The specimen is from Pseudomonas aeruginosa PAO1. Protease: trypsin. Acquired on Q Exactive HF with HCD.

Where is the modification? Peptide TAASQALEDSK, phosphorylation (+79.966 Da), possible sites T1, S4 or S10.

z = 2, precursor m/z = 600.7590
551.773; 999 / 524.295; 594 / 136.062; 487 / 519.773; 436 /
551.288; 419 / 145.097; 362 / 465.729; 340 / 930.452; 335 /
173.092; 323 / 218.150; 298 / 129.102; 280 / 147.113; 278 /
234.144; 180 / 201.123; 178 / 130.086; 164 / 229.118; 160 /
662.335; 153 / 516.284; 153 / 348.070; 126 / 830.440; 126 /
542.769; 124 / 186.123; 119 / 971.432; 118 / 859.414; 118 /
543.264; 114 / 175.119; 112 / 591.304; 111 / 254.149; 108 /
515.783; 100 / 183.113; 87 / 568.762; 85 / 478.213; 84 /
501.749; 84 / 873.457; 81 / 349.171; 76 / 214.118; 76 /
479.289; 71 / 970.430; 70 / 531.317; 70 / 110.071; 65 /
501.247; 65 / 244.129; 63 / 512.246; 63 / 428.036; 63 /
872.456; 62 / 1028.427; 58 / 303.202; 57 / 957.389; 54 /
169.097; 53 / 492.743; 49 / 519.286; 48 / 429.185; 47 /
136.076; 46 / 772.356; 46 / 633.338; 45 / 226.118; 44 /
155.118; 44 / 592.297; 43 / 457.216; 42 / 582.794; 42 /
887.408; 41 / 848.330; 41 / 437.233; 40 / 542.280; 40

TAAS(+79.97)QALEDSK, with S4 as the site. When tested against b2 at 173.092, b3 at 244.129 and y9 at 1028.427, the placement at S4 holds and the placement at T1 does not. A fit to y2 at 234.144, y4 at 478.213 and y6 at 662.335 is obtained with S4 and not with S10.

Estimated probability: 99%
Ions assigned: precursor-98^2 (551.773), a2 (145.097), y9-98^2 (465.729), y9-98 (930.452), b2 (173.092), y1-18 (129.102), y1 (147.113), y2 (234.144), y1-17 (130.086), y6 (662.335), y8-98 (859.414), y4 (478.213), y3 (349.171), y10-98^2 (501.247), b3 (244.129), b6-98 (512.246), y9 (1028.427), y8 (957.389), b3-18 (226.118)